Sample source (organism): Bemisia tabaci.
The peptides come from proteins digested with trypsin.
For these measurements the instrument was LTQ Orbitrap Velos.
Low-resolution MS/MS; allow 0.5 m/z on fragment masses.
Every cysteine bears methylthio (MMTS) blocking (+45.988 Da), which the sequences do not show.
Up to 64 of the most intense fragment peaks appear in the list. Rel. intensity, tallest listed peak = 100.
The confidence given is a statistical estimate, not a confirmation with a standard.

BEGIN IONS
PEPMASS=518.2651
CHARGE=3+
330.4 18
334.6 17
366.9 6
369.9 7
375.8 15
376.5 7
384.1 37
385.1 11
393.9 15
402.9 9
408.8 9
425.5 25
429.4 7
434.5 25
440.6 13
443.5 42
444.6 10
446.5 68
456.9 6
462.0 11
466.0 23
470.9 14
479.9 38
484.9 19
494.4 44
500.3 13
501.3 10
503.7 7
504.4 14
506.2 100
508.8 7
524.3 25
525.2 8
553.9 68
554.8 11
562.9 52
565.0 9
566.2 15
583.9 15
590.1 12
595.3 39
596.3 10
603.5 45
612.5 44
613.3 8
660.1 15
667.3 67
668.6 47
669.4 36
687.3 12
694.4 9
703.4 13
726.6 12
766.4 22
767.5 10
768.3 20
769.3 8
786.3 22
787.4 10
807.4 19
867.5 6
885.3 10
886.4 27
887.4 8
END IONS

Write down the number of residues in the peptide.
Its length is 14 residues.

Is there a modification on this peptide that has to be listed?
No modifications to list.

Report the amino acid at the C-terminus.
Arginine, written R.

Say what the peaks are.
524.3 (y4) | 595.3 (y5) | 366.9 (y6^2) | 886.4 (y8) | 443.5 (y8^2) | 494.4 (y9^2) | 562.9 (y10^2) | 612.5 (y11^2) | 446.5 (y12^3) | 726.6 (y13^2) | 429.4 (b4) | 566.2 (b5) | 667.3 (b6) | 479.9 (b9^2) | 565.0 (b11^2) | 525.2 (y4 iso1) | 596.3 (y5 iso1) | 887.4 (y8 iso1)

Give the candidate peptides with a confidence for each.
TDIVHTPGHAVSYR (prob. 99%)